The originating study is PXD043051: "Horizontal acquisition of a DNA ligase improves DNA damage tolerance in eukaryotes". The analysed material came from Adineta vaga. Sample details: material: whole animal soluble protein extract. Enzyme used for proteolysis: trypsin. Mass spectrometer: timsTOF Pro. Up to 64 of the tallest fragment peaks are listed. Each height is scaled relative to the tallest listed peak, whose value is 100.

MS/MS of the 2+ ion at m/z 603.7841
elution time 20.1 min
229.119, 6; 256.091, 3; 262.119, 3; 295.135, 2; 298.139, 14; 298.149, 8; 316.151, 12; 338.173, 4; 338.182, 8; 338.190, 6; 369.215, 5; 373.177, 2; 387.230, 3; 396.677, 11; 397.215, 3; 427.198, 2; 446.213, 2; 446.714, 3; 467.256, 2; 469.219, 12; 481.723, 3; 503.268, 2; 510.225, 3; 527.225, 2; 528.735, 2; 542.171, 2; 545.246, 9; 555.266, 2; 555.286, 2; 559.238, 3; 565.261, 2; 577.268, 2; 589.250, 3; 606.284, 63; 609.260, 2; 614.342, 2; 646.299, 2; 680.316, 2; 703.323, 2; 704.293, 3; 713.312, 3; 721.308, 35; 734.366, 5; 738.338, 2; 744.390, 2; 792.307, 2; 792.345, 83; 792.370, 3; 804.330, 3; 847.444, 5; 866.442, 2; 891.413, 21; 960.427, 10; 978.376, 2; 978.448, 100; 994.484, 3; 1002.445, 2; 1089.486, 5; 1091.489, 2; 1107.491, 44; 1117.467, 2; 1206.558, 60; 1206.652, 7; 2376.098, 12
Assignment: VESVADHMYR (99%)
Chemical formula: C51H79N15O17S | Calculated mass: 1205.5499 Da | Intensity explained: 78% | Cleavages seen: 8 of 9 | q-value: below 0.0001
Assigned peaks:
229.119 b2
298.139 b3-H2O
316.151 b3
338.182 y2
396.677 y6 2+
446.213 y7 2+
469.219 y3
545.246 y9-H2O 2+
589.250 y4-NH3
606.284 y4
721.308 y5
738.338 b7
792.345 y6
891.413 y7
960.427 y8-H2O
978.448 y8
1089.486 y9-H2O
1107.491 y9
1206.558 precursor